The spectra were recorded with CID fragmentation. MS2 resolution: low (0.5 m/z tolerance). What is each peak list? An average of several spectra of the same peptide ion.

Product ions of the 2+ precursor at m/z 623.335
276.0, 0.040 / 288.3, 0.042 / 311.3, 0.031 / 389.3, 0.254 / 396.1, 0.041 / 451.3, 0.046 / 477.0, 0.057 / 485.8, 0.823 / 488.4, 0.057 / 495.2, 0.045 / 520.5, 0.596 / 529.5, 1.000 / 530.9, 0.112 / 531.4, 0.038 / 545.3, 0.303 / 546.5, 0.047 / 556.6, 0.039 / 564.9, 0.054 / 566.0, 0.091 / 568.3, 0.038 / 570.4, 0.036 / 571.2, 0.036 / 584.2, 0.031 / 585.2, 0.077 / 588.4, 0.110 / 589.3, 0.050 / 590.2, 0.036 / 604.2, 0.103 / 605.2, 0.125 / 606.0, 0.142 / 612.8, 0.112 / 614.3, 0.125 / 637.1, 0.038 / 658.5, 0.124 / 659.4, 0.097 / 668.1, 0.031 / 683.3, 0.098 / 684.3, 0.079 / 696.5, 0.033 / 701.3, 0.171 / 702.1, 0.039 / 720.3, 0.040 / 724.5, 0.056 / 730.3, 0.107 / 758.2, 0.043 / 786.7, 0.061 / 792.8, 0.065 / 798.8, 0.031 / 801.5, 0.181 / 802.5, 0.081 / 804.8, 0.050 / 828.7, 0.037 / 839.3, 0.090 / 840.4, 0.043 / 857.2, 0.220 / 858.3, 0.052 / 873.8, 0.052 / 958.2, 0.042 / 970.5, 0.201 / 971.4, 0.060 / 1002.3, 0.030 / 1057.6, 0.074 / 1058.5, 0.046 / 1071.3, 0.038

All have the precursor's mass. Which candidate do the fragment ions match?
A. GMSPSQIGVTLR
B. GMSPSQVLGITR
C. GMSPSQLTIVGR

Answer: A
The number of matched b and y ions is 18 for A, 12 for B and 13 for C.

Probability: 0.99
Fragment ions:
276.0: b3
288.3: y2
389.3: y3
485.8: y9^2+
488.4: y4
520.5: y10-H2O^2+
529.5: y10^2+
545.3: y5
588.4: b6
589.3: b6 iso1
614.3: parent-H2O^2+
658.5: y6
683.3: b7-H2O
701.3: b7
730.3: a8
758.2: b8
839.3: b9-H2O
857.2: b9
858.3: b9 iso1
970.5: y9
971.4: y9 iso1
1057.6: y10
1058.5: y10 iso1